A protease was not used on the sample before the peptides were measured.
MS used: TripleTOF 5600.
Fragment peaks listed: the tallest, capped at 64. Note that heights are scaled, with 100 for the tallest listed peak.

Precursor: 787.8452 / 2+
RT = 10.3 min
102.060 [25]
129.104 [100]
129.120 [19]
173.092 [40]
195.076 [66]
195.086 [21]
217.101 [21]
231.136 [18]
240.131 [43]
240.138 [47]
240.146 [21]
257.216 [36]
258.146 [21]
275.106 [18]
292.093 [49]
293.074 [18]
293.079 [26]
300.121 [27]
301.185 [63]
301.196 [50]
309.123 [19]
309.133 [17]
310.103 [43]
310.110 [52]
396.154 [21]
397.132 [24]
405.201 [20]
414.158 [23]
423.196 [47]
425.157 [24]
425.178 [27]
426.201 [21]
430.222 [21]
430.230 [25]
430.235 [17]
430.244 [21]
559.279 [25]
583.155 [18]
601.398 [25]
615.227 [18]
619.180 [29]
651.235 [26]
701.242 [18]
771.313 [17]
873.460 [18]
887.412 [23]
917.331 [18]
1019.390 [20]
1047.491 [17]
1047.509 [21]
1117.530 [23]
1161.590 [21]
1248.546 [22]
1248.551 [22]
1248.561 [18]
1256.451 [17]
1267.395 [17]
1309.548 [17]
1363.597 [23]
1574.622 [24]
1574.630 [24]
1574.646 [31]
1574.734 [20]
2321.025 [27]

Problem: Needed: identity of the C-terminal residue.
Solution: Proline [P].

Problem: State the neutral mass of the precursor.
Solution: Neutral mass: 1573.676 Da; formula: (m/z − 1.00728) × 2.

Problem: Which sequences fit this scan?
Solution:
* NPDSNSANCLEEKGP (confidence 99%)

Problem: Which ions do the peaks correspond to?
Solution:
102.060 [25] ?
129.104 [100] ?
129.120 [19] ?
173.092 [40] y(2)
195.076 [66] b(2)-NH3
195.086 [21] ?
217.101 [21] ?
231.136 [18] ?
240.131 [43] ?
240.138 [47] ?
240.146 [21] ?
257.216 [36] ?
258.146 [21] ?
275.106 [18] ?
292.093 [49] ?
293.074 [18] ?
293.079 [26] ?
300.121 [27] PDS internal
301.185 [63] y(3)
301.196 [50] ?
309.123 [19] b(3)-H2O
309.133 [17] ?
310.103 [43] b(3)-NH3
310.110 [52] ?
396.154 [21] b(4)-H2O
397.132 [24] b(4)-NH3
405.201 [20] ?
414.158 [23] b(4)
423.196 [47] ?
425.157 [24] ?
425.178 [27] ?
426.201 [21] ?
430.222 [21] ?
430.230 [25] y(4)
430.235 [17] ?
430.244 [21] ?
559.279 [25] y(5)
583.155 [18] ?
601.398 [25] ?
615.227 [18] b(6)
619.180 [29] ?
651.235 [26] ?
701.242 [18] ?
771.313 [17] ?
873.460 [18] ?
887.412 [23] ?
917.331 [18] ?
1019.390 [20] ?
1047.491 [17] y(10)
1047.509 [21] ?
1117.530 [23] ?
1161.590 [21] ?
1248.546 [22] ?
1248.551 [22] y(12)
1248.561 [18] ?
1256.451 [17] b(12)-H2O
1267.395 [17] ?
1309.548 [17] ?
1363.597 [23] y(13)
1574.622 [24] ?
1574.630 [24] ?
1574.646 [31] ?
1574.734 [20] ?
2321.025 [27] ?

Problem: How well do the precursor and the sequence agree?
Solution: The theoretical m/z is 787.8412, which gives an error of +5.1 ppm.

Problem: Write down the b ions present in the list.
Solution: b4 and b6.